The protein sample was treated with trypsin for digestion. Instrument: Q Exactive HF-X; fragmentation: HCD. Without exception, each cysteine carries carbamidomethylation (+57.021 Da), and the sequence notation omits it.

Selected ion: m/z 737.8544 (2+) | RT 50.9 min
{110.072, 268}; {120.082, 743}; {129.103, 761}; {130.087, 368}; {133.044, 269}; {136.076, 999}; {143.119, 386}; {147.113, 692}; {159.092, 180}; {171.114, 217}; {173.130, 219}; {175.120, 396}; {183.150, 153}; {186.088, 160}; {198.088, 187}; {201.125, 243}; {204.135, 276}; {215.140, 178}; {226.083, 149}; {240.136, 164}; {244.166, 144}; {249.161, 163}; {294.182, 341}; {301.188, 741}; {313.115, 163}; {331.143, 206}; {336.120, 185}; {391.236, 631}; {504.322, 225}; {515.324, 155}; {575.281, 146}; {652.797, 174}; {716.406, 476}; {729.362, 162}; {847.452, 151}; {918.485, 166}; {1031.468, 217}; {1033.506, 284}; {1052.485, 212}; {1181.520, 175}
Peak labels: 147.11 -> y1 +K; 294.18 -> y2 +F; 391.24 -> y3 +P; 504.32 -> y4 +L; 716.41 -> y6 +PD; 226.08 -> b2 +(-17.03)-QN; 313.12 -> b3 +S; 1181.52 -> b11; 129.10 -> y1-H2O; 130.09 -> y1-NH3; 198.09 -> a2; 120.08 -> Imm-F
Candidate: (-17.03)-QNSIDAM(+15.99)PDLPFK (confidence 0.99)
Modifications: cyclisation to pyroglutamate on the N-terminus and oxidation on M7
Molecular formula: C65H99N15O22S
Calculated mass: 1473.6810 Da
Precursor mass error: +9.0 ppm
Share of listed intensity explained: 40%
Observed mass: 1473.694 Da
Residues the ladder does not order: Q1-N2, I4-M7, P8-D9